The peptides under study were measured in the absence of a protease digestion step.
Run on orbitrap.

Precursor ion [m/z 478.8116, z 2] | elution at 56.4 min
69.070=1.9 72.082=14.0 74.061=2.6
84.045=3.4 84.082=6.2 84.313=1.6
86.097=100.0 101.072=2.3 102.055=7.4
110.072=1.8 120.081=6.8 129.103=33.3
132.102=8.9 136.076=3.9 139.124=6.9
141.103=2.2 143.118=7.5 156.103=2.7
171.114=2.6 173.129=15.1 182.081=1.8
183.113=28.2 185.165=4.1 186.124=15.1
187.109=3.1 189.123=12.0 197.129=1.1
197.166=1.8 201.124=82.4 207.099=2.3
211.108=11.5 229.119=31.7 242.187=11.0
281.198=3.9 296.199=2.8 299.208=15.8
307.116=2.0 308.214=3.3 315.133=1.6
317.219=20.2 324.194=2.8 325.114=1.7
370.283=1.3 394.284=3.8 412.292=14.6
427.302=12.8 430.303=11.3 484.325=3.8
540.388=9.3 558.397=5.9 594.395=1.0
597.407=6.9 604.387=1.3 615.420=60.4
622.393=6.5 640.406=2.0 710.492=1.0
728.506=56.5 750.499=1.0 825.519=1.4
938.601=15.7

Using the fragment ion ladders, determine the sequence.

The neutral mass of the precursor (m/z 478.8116, 2+) is 955.609 Da.

y series | from C-terminus | start H2O + H+ (19.018):
y1 132.102: +113.084 = L/I
y2 189.123: +57.021 = G
y3 317.219: +128.096 = K
y4 430.303: +113.084 = L/I
y5 558.397: +128.094 = K
y6 615.420: +57.023 = G
y7 728.506: +113.086 = L/I
How far from the last y ion to MH+? 228.11 = maybe D + L/I, or E + V, or M + P; order not shown

b ions in order from the N-terminus, measured from a proton (1.007):
b2 229.119: +228.112 = maybe D + L/I, or E + V, or M + P; order not shown
b ion 640.406: +411.287 = a gap (residues unknown)
b ion 825.519: +185.113 = maybe G + K; order not shown
What is left from the last b ion to MH+ less water: 113.09 = L/I

Sequence with mass gaps: [gap 228.112]LGKLKGL. Leu and Ile weigh the same, so both are written L.

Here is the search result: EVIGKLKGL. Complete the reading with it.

228.112 Da is EV, whose residues add up to 228.111.
The whole peptide comes to 955.607 Da, against 955.609 measured.

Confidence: firm, 99%
Assignments: imm V = 72.082, imm E-H2O = 84.045, imm K-NH3 = 84.082, imm L/I = 86.097, a1 = 102.055, y1 = 132.102, y2-H2O = 171.114, int(GK) = 186.124, y2 = 189.123, a2 = 201.124, b2-H2O = 211.108, b2 = 229.119, int(KL) = 242.187, y3-H2O = 299.208, y6 2+ = 308.214, y3 = 317.219, b3-H2O = 324.194, int(KLK) = 370.283, y4-H2O = 412.292, int(GKLK) = 427.302, y4 = 430.303, y5 = 558.397, y6 = 615.420, b6-H2O = 622.393, b6 = 640.406, y7 = 728.506, b8 = 825.519